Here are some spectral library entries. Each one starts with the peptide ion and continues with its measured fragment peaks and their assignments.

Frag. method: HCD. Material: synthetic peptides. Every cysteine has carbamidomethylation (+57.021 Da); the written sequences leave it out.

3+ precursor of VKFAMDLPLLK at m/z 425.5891
120.0809	59	F immonium
129.1024	196	y1-H2O
130.0865	30	y1-NH3
147.1130	87	y1
183.1493	76	?
191.1180	30	internal FA-CO
201.1235	44	?
211.1441	211	b2-NH3
219.1129	53	internal FA
228.1707	53	b2
228.6521	56	?
235.6705	422	y4^2
242.1864	34	y2-H2O
242.6495	24	?
251.1629	69	?
252.6541	33	?
260.1970	241	y2
265.1601	31	?
275.1647	33	?
324.2282	134	internal LPL
342.2391	24	?
346.6752	87	b6^2
373.2809	129	y3
375.1989	73	?
389.2201	32	?
413.2597	35	?
430.2451	31	?
439.2559	24	internal DLPL
446.2762	46	b4
465.1805	106	internal FAMD
470.3335	999	y4
577.3177	28	b5
583.4178	97	y5
588.3477	81	y10^2
593.2756	90	?
621.2696	55	?
692.3438	377	b6
698.4448	175	y6
805.4293	37	b7
829.4853	24	y7
Reliability: 99%

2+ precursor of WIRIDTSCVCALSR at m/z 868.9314
112.0870	210	R-NH3 immonium
129.1026	144	?
133.0432	265	C(cam) immonium
158.0925	193	y1-NH3
159.0917	486	W immonium
175.1191	696	y1
200.1430	123	?
245.1240	307	y2-NH3
253.1670	124	?
255.1486	322	?
262.1505	171	y2
272.1757	999	a2
300.1712	186	b2
422.2173	280	?
439.2443	234	b3-NH3
446.2722	129	y4
456.2719	365	b3
684.3829	797	b5
705.3666	123	y6
710.8432	207	y12-NH3^2
719.3497	192	y12^2
823.4244	220	?
846.9170	152	?
851.4138	182	?
854.4444	141	b7-H2O
859.9254	412	parent-H2O^2
865.4068	174	y7
872.4673	150	b7
952.4338	290	y8
1032.4900	292	b8
1053.4818	982	y9
1103.5641	235	a9
1131.5603	269	b9
1168.5106	556	y10
1281.5955	526	y11
1291.5940	134	b10
1334.6387	249	a11
1362.6338	180	b11
1420.6714	337	y12-NH3
1534.7645	159	?
Reliability: 98%

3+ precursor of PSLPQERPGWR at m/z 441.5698
120.0807	31	?
129.1022	70	?
136.0759	39	?
141.1021	25	?
147.1125	26	?
157.0969	108	a2
167.0814	112	b2-H2O
169.0981	22	?
173.1284	85	internal SL-CO
175.1192	106	y1
185.0920	146	b2
201.1234	24	internal SL
226.1185	52	internal PQ
280.1651	41	b3-H2O
336.1917	51	y5^2
355.1596	24	internal PQE
393.2077	165	?
405.7499	32	?
464.7422	25	y7^2
469.7681	34	?
483.2545	26	?
496.2424	37	?
504.7542	216	y8-NH3^2
511.2641	27	internal PQER
513.2669	835	y8^2
515.2729	115	y4
569.8091	291	y9^2
600.3605	24	?
604.3224	42	y10-H2O^2
604.8166	33	y10-NH3^2
613.3250	999	y10^2
617.3177	43	?
618.3185	48	?
688.3568	53	?
713.4479	26	?
783.3900	47	y6-NH3
785.4072	105	?
911.4511	33	y7-NH3
1008.5040	39	y8-NH3
1009.4879	25	?
Reliability: 99%

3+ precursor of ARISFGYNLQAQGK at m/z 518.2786
120.0809	124	F immonium
129.1024	133	y1-H2O
136.0759	700	Y immonium
185.1650	246	?
193.0972	79	?
200.1391	75	?
204.1342	245	y2
213.1595	101	?
249.1595	74	?
278.1132	82	internal YN
315.1661	104	y3-NH3
322.6899	70	y6^2
332.1929	125	y3
384.2140	198	?
403.2300	687	y4
428.2600	109	b4
428.7411	148	?
455.2318	116	b8^2
485.2848	105	?
509.2838	139	?
511.7751	236	b9^2
512.6035	159	parent-NH3^3
514.2628	337	y5-NH3
531.2885	663	y5
541.8253	87	?
575.3309	207	b5
605.8541	172	?
632.3513	999	b6
644.3727	426	y6
654.3541	83	?
670.3754	832	?
719.9127	115	?
720.4180	119	?
724.3632	87	?
741.3912	156	y13^2
758.4166	457	y7
767.4203	115	a7
795.4142	532	b7
909.4581	589	b8
1022.5431	87	b9
Reliability: 99%

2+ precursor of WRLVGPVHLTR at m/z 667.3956
110.0713	556	H immonium
120.0807	328	?
129.1023	999	?
130.0860	173	?
136.0755	300	?
147.1129	277	?
158.0917	103	y1-NH3
159.0915	339	W immonium
175.1186	744	y1
201.1231	105	?
215.1382	139	internal LT
276.1677	113	y2
284.1385	103	?
309.1349	137	?
326.1596	538	b2-NH3
343.1851	263	b2
439.2485	162	b3-NH3
459.2770	143	?
473.2749	417	b8^2
520.2921	163	?
526.3052	101	y4
548.2830	130	?
610.4101	124	?
635.8692	120	?
650.3758	147	?
658.3312	146	?
658.8900	245	parent-NH3^2
722.4357	132	y6
779.4564	507	y7
780.4835	353	a7
808.4836	383	b7
878.5217	271	y8
879.5048	154	?
945.5491	132	b8
946.5378	135	?
991.6037	574	y9
1026.5619	181	?
1097.5872	141	?
1130.6997	102	y10-NH3
1131.6942	126	y10-NH3 iso1
Reliability: 99%